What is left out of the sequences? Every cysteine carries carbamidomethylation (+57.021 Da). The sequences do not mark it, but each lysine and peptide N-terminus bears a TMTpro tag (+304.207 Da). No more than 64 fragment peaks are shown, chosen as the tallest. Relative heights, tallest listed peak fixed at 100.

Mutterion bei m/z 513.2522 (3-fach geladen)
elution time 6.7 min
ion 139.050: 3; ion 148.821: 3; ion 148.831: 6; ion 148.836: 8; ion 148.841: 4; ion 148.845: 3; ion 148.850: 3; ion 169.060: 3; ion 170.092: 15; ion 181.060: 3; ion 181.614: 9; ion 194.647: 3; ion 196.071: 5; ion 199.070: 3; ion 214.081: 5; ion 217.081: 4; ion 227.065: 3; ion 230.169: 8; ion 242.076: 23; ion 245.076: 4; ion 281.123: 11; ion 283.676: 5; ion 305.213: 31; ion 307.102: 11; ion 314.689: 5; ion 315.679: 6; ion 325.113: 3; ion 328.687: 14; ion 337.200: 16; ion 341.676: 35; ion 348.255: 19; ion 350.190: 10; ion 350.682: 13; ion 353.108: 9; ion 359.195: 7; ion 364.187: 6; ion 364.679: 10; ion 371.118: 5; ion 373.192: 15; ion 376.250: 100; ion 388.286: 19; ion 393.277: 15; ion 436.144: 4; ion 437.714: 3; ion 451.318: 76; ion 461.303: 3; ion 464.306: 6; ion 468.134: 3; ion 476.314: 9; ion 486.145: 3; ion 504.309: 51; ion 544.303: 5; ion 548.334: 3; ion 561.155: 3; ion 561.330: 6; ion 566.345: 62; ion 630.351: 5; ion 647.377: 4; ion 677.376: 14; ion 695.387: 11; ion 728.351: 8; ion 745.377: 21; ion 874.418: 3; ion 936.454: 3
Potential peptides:
#1 AQGS[Phospho]DEDK | very high
PTMs: phosphorylation on S4; Calculated monoisotopic mass: 1536.7318 Da; Error: +1.9 ppm; Intensity explained: 55%; Bond coverage: 6 of 7; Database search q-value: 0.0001; Protein: RNA polymerase-associated protein LEO1 (LEO1, Q8WVC0); Location: 168-175; Neutral mass: 1536.735 Da; Stretches of unproven order: S4-D5
Peak annotations: 376.250 (b1), 451.318 (y1), 566.345 (y2), 504.309 (b2), 305.213 (cleaved tag), 745.377 (b5-H3PO4), 348.255 (a1), 677.376 (y3-H2O), 695.387 (y3), 476.314 (a2), 561.330 (b3), 544.303 (b3-NH3), 283.676 (y2++), 630.351 (b4-H3PO4), 245.076 (int. DE), 217.081 (int. DE-CO), 227.065 (int. DE-H2O), 874.418 (b6-H3PO4), 548.334 (y2-H2O), 936.454 (y6-H3PO4)

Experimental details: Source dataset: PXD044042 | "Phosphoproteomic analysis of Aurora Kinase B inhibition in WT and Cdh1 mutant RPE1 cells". Source species: Homo sapiens. Experimental condition: strain: RPE1; material: cells; tmt mix: wild type and Cdh1 mutant, barasertib and untreated. The sample was digested using trypsin. Instrument and fragmentation method: Orbitrap Eclipse, HCD.